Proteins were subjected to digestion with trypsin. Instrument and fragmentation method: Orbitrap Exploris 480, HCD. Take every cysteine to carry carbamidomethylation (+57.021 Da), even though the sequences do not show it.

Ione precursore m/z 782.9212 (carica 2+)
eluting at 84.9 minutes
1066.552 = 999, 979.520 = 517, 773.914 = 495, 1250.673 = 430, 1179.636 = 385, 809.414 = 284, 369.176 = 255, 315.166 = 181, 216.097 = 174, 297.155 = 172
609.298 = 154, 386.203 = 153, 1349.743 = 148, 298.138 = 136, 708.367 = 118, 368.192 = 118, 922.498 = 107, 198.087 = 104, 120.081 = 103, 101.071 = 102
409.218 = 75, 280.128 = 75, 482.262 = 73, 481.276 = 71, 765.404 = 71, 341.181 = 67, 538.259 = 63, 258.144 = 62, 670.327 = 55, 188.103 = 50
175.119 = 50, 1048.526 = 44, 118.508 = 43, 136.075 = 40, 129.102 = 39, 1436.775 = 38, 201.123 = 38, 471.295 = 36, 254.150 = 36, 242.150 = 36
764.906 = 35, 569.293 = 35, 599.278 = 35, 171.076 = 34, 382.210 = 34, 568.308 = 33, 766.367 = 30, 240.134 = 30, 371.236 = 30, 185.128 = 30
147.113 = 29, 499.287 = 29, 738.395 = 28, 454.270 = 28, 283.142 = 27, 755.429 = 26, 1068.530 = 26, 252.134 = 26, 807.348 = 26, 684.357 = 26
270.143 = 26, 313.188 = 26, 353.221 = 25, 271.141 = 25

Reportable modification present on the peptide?
Negative.

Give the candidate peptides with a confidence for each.
QSVALSGLTVAESFR - 99%

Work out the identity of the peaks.
y1	175.119
y3	409.218
y4	538.259
y5	609.298
y6	708.367
y7	809.414
y8	922.498
y9	979.520
y10	1066.552
y11	1179.636
y12	1250.673
y13	1349.743
y14	1436.775
b2	216.097
b3	315.166
b4	386.203
b5	499.287
b2-H2O	198.087
b3-H2O	297.155
b3-NH3	298.138
b4-H2O	368.192
b4-NH3	369.176
b5-H2O	481.276
b5-NH3	482.262
b6-H2O	568.308
b6-NH3	569.293
a1	101.071
a2	188.103
a5	471.295
precursor-H2O++	773.914
internal-AL	185.128
internal-LS	201.123
internal-SVA-H2O	240.134
internal-SVA	258.144
immonium F	120.081

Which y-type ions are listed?
y1, y3, y4, y5, y6, y7, y8, y9, y10, y11, y12, y13 and y14.

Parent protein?
ATP synthase subunit beta (atpD, A0A414L9H7, Bacteroides intestinalis), residues 252 to 266.

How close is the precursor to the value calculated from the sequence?
theoretical_mz=782.9201; error=+1.4 ppm.